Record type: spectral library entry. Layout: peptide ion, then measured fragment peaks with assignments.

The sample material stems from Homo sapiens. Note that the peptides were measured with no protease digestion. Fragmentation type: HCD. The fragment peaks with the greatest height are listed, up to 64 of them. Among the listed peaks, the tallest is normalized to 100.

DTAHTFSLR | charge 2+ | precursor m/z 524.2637
110.071	100	imm. H
120.080	8	imm. F
129.102	7	?
144.065	13	?
156.076	4	?
158.092	6	y1-NH3
173.056	6	?
175.118	25	y1
181.109	8	internal-AH-CO
189.087	25	a2
199.071	23	b2-H2O
209.102	16	internal-AH
209.140	7	?
217.082	15	b2
221.129	5	?
234.402	4	?
239.115	10	internal-HT
271.177	7	y2-NH3
288.204	7	y2
310.152	4	internal-TAH
324.144	7	?
333.398	4	?
336.156	6	internal-TFS
350.065	4	?
350.106	5	?
354.070	4	?
367.137	11	?
371.703	29	y6-H2O^2
371.795	6	?
371.864	4	?
375.237	10	y3
380.710	26	y6^2
388.332	4	?
397.182	10	a4
401.988	8	?
407.220	4	y7-H2O^2
407.819	22	?
408.817	8	?
413.178	4	?
425.179	7	b4
425.828	48	?
436.822	8	?
439.846	4	?
443.839	20	?
481.814	15	?
484.327	16	?
522.303	28	y4
560.817	4	?
579.323	7	?
583.391	18	?
605.333	10	?
616.508	4	?
623.351	70	y5
633.335	7	?
678.063	4	?
682.463	20	?
742.406	7	y6-H2O
743.377	6	y6-NH3
760.412	31	y6
766.555	4	?
831.096	4	?
831.433	16	?
987.471	4	?
1031.278	4	?
Confidence: very high, 99%

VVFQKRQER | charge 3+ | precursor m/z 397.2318
110.072	7	?
112.087	3	imm. R-NH3
115.087	3	?
116.071	2	?
120.081	15	imm. F
129.103	12	?
130.086	5	?
131.082	2	?
143.118	3	?
146.560	2	?
165.103	3	?
171.149	26	a2
175.120	15	y1
178.260	6	?
199.144	4	b2
219.150	3	?
270.151	3	?
276.135	3	internal-FQ
294.859	2	?
350.194	3	y5-NH3^2
357.721	3	?
358.711	5	y5^2
367.215	3	?
379.711	2	?
387.728	3	?
388.226	10	?
390.883	5	?
405.715	4	?
414.231	4	y6-NH3^2
422.745	8	y6^2
432.258	7	?
441.786	4	?
450.752	2	?
454.204	2	?
455.269	3	?
455.769	3	?
466.260	4	?
470.246	2	?
470.747	4	?
479.254	3	?
487.761	16	y7-NH3^2
496.276	100	y7^2
516.284	3	?
529.289	3	?
531.256	2	?
537.297	7	y8-NH3^2
541.318	4	internal-QKRQ
545.810	62	y8^2
553.273	5	?
560.323	4	?
565.168	2	?
567.280	2	?
571.293	4	y4-NH3
588.306	3	?
666.362	3	?
699.395	8	y5-NH3
700.390	3	?
716.410	3	y5
772.459	5	?
817.422	4	?
827.441	4	y6-NH3
835.444	5	?
917.503	3	?
1167.069	2	?
Confidence: very high, 99%